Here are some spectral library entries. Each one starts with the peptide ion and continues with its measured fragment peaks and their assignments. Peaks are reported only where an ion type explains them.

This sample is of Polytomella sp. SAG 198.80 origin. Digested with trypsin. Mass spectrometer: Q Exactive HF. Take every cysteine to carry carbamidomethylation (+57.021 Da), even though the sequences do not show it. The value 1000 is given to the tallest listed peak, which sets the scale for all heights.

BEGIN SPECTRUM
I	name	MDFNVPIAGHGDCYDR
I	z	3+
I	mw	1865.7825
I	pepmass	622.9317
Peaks
104.053 18 imm. M
110.071 22 imm. H
120.081 67 imm. F
136.075 74 imm. Y
175.118 73 y1
183.149 66 PI-CO internal
197.128 22 VP internal
211.143 39 PI internal
219.079 20 a2
247.074 68 b2
262.116 66 FN internal
282.178 26 PIA internal
377.142 71 DFN internal
394.144 21 b3
461.674 121 y7^2
490.185 45 y8^2
508.188 27 b4
525.703 200 y9^2
582.245 78 y10^2
613.238 180 y4
630.773 430 y11^2
728.259 33 y5
785.284 412 y6
922.340 164 y7
979.360 407 y8
1050.401 1000 y9
1163.484 198 y10
1260.538 969 y11
END SPECTRUM
Assignment confidence: firm